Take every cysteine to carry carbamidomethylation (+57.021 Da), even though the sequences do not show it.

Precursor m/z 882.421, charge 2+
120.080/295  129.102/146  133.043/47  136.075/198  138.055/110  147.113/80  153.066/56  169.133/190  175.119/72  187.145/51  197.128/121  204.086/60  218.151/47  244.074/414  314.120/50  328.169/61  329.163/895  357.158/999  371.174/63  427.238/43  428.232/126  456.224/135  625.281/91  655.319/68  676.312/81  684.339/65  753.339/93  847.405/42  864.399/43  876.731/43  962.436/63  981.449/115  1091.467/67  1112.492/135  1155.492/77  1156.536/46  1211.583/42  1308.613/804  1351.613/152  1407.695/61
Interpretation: [Delta:H(2)C(2)]-CGLVPVMVEQYDEAK (high, 85%)
Modifications: an acetaldehyde adduct on the N-terminus
Calculated mass: 1762.8270 Da
Explained intensity: 77%
Cleavages seen: 9 of 14
Precursor neutral mass: 1762.827 Da
Residues the ladder does not order: C1-G2, P5-V6, V8-E9, Y11-E13
Peak annotations:
y1-H2O+ 129.102
Imm-C(cam) 133.043
Imm-Y 136.075
y1+ 147.113
int VP-CO 169.133
int VP 197.128
y2+ 218.151
b2+ 244.074
int PVM 328.169
a3+ 329.163
b3+ 357.158
int VPVM 427.238
a4+ 428.232
b4+ 456.224
y5+ 625.281
int PVMVEQ 684.339
y6+ 753.339
y8+ 981.449
y9+ 1112.492
y11+ 1308.613
y12+ 1407.695

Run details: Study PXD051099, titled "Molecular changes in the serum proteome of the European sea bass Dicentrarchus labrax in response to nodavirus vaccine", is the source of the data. Derived from Dicentrarchus labrax. Conditions of this sample: material: blood serum. Digestion of the proteins employed trypsin. Note that the instrument was Orbitrap Exploris 480.